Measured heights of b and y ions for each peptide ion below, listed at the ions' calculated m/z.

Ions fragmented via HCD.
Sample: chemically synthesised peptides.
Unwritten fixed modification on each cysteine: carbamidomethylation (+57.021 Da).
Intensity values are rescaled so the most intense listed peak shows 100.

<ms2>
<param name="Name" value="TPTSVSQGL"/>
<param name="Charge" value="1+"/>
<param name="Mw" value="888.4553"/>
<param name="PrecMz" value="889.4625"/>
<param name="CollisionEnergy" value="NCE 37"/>
<mz_values>132.102 189.123 199.108 300.155 317.182 387.187 404.214 486.256 573.288 590.314 788.415</mz_values>
<intensity_values>7 4 100 39 7 76 6 12 7 4 1</intensity_values>
<assignment>"y1+" "y2+" "b2+" "b3+" "y3+" "b4+" "y4+" "b5+" "b6+" "y6+" "y8+"</assignment>
</ms2>

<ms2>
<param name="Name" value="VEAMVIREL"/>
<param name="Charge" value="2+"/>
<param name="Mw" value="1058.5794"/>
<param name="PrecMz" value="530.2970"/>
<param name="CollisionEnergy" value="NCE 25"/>
<mz_values>132.102 229.118 300.155 380.723 416.241 417.246 431.196 464.750 480.763 530.330 629.398 760.439 799.449 831.476 928.492 960.518</mz_values>
<intensity_values>6 59 29 1 2 11 10 4 1 70 35 30 4 100 5 15</intensity_values>
<assignment>"y1+" "b2+" "b3+" "y6++" "y7++" "y3+" "b4+" "b8++" "y8++" "y4+" "y5+" "y6+" "b7+" "y7+" "b8+" "y8+"</assignment>
</ms2>

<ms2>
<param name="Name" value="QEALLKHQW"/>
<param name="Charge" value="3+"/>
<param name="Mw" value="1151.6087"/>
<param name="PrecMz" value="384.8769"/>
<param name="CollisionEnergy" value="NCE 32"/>
<mz_values>205.097 258.108 329.146 333.156 356.200 410.737 412.742 448.261 470.215 474.767 598.310 711.394 820.468 824.478</mz_values>
<intensity_values>56 7 7 26 44 17 26 19 100 15 76 54 6 7</intensity_values>
<assignment>"y1+" "b2+" "b3+" "y2+" "y5++" "b7++" "y6++" "y7++" "y3+" "b8++" "y4+" "y5+" "b7+" "y6+"</assignment>
</ms2>

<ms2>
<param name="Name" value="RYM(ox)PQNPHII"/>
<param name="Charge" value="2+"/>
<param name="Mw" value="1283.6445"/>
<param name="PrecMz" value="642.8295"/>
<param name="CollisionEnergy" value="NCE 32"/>
<mz_values>245.186 346.663 382.245 403.684 452.211 467.207 479.298 520.740 577.282 692.318 806.361 903.414 1040.473</mz_values>
<intensity_values>7 5 8 28 7 31 9 76 23 12 100 4 9</intensity_values>
<assignment>"y2+" "b5++" "y3+" "b6++" "b7++" "b3+" "y4+" "b8++" "b9++" "b5+" "b6+" "b7+" "b8+"</assignment>
</ms2>

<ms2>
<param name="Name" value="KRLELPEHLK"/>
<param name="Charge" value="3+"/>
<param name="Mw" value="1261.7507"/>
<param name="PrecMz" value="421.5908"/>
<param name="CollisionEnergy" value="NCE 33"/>
<mz_values>147.113 260.197 264.169 285.203 312.179 320.711 369.237 397.256 433.758 502.288 526.298 527.330 567.835 623.351 640.414 866.509</mz_values>
<intensity_values>98 35 14 12 37 9 5 47 7 26 26 98 12 100 28 26</intensity_values>
<assignment>"y1+" "y2+" "b4++" "b2+" "y5++" "b5++" "b6++" "y3+" "b7++" "b8++" "y4+" "b4+" "y9++" "y5+" "b5+" "b7+"</assignment>
</ms2>

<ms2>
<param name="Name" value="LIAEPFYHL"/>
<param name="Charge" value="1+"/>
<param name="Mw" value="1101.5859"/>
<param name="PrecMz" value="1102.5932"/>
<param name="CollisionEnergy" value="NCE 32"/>
<mz_values>227.175 269.161 298.213 427.255 432.224 524.308 579.293 671.376 676.345 805.388 834.440 876.425 971.499 989.509</mz_values>
<intensity_values>17 88 16 14 36 4 7 9 100 3 8 13 18 11</intensity_values>
<assignment>"b2+" "y2+" "b3+" "b4+" "y3+" "b5+" "y4+" "b6+" "y5+" "y6+" "b7+" "y7+" "b8+" "y8+"</assignment>
</ms2>

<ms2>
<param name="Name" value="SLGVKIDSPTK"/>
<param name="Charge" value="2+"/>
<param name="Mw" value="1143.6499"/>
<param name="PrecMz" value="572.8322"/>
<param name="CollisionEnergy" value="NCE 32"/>
<mz_values>147.113 201.123 248.160 258.145 345.213 357.213 394.729 432.245 444.263 472.774 485.308 529.316 547.272 598.392 660.356 713.419 788.451 800.451 887.520 944.541 998.552</mz_values>
<intensity_values>46 60 17 100 35 31 29 83 15 92 4 25 29 10 52 31 71 21 8 62 8</intensity_values>
<assignment>"y1+" "b2+" "y2+" "b3+" "y3+" "b4+" "y7++" "y4+" "y8++" "y9++" "b5+" "y10++" "y5+" "b6+" "y6+" "b7+" "y7+" "b8+" "y8+" "y9+" "b10+"</assignment>
</ms2>

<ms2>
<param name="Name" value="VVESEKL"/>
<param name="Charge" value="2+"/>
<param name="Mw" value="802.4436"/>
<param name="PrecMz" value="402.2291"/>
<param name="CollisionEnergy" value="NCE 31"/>
<mz_values>132.102 199.144 260.197 389.239 476.271 605.314 704.383</mz_values>
<intensity_values>16 54 100 19 47 95 54</intensity_values>
<assignment>"y1+" "b2+" "y2+" "y3+" "y4+" "y5+" "y6+"</assignment>
</ms2>

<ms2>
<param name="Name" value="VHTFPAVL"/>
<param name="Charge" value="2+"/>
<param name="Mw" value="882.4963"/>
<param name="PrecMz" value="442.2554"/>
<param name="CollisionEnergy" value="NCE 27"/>
<mz_values>132.102 231.170 237.135 291.655 327.174 338.182 399.260 485.251 582.303 653.341 752.409</mz_values>
<intensity_values>61 17 17 13 3 16 27 37 2 100 22</intensity_values>
<assignment>"y1+" "y2+" "b2+" "b5++" "b6++" "b3+" "y4+" "b4+" "b5+" "b6+" "b7+"</assignment>
</ms2>

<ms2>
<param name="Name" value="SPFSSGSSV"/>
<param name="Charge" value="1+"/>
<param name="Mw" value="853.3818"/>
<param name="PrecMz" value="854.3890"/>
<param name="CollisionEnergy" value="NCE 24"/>
<mz_values>185.092 205.118 292.150 332.160 349.172 419.193 436.204 506.225 523.236 563.246 650.278 670.304 737.310 767.357</mz_values>
<intensity_values>10 3 2 33 3 69 21 47 76 50 100 35 77 18</intensity_values>
<assignment>"b2+" "y2+" "y3+" "b3+" "y4+" "b4+" "y5+" "b5+" "y6+" "b6+" "b7+" "y7+" "b8+" "y8+"</assignment>
</ms2>

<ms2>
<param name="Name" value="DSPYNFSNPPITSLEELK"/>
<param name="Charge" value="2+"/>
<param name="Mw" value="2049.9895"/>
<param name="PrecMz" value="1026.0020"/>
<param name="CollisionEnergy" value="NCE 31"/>
<mz_values>147.113 260.197 300.119 389.239 463.182 518.282 563.821 577.225 631.366 718.398 724.294 811.326 819.446 924.973 925.369 932.530 1029.583 1126.635 1240.678 1327.710 1474.779 1588.822</mz_values>
<intensity_values>6 6 3 3 4 6 6 5 5 8 10 2 12 3 2 2 14 100 13 18 8 4</intensity_values>
<assignment>"y1+" "y2+" "b3+" "y3+" "b4+" "y4+" "y10++" "b5+" "y5+" "y6+" "b6+" "b7+" "y7+" "y16++" "b8+" "y8+" "y9+" "y10+" "y11+" "y12+" "y13+" "y14+"</assignment>
</ms2>

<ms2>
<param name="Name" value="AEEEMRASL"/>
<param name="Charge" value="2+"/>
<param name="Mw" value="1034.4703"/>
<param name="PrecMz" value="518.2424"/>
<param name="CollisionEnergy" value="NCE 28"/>
<mz_values>132.102 201.087 219.134 290.171 330.130 373.661 409.179 418.203 446.272 452.695 459.172 482.724 577.313 706.355 746.314 835.398 904.383 964.440</mz_values>
<intensity_values>10 65 9 1 8 1 2 2 13 2 3 1 30 38 5 100 7 5</intensity_values>
<assignment>"y1+" "b2+" "y2+" "y3+" "b3+" "b6++" "b7++" "y7++" "y4+" "b8++" "b4+" "y8++" "y5+" "y6+" "b6+" "y7+" "b8+" "y8+"</assignment>
</ms2>